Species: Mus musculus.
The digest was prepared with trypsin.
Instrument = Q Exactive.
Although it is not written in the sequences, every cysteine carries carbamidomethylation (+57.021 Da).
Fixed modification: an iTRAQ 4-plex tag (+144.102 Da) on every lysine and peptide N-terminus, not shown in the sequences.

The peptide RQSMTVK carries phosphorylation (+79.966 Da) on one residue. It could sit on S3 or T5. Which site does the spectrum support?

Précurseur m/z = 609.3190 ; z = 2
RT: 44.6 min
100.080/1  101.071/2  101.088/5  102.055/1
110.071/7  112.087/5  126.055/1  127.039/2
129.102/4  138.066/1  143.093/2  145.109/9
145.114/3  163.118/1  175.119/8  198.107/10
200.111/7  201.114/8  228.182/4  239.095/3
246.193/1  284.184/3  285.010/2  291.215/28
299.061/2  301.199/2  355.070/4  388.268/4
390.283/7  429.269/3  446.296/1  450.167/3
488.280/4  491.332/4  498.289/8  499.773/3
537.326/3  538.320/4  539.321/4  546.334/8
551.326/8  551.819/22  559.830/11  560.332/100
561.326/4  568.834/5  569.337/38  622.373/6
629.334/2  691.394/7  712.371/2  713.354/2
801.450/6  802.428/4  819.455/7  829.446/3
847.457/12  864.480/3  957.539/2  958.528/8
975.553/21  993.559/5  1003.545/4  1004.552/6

S3 carries the modification: RQS[Phospho]MTVK. Placement on S3 fits y3+ at 491.332 and y4+ at 622.373; placement on T5 does not.

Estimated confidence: confident
Assigned peaks: 101.071 = imm Q | 112.087 = imm R-NH3 | 145.109 = tag ion | 291.215 = y1+ | 390.283 = y2+ | 429.269 = b2+ | 491.332 = y3+ | 498.289 = b3-H3PO4+ | 560.332 = precursor-H3PO4++ | 622.373 = y4+ | 629.334 = b4-H3PO4+ | 691.394 = y5-H3PO4+ | 819.455 = y6-H3PO4+ | 829.446 = b6-H3PO4+